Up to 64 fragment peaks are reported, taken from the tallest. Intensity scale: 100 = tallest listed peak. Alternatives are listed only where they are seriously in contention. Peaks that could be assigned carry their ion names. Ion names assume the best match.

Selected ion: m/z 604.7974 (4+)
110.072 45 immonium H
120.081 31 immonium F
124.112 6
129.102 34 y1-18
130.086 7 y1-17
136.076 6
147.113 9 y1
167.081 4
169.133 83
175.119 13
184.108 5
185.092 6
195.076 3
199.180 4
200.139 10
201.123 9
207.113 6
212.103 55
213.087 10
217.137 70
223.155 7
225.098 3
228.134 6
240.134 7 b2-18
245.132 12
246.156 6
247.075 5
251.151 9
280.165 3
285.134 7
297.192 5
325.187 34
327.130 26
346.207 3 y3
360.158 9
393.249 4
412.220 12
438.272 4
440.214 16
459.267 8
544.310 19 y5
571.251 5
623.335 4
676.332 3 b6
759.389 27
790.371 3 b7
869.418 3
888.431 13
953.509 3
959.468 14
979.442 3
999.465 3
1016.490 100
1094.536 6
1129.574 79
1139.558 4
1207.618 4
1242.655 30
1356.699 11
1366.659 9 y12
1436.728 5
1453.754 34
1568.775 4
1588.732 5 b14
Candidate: KEGDFVNFIHSQADFHPTAQK
Assignment confidence: probable, 90%
Modified residues: none
Elemental formula: C109H158N30O33
Theoretical neutral mass: 2415.1608 Da
Backbone bonds with an ion: 7 of 20
Measured neutral mass: 2415.160 Da

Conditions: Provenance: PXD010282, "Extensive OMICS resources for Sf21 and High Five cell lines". Species in the dataset: Spodoptera frugiperda and Trichoplusia ni. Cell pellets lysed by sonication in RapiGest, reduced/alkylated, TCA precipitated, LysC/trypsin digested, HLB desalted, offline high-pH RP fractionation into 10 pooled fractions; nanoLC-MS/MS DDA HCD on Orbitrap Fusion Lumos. The sample: strain: Sf21; material: cells; extract: tryptic peptides, high pH reversed-phase prefractionated; method: MaxQuant Andromeda peak list, HCD FTMS. Enzyme used for proteolysis: trypsin. Fragments with a clear isotope pattern were recalculated as singly charged ions.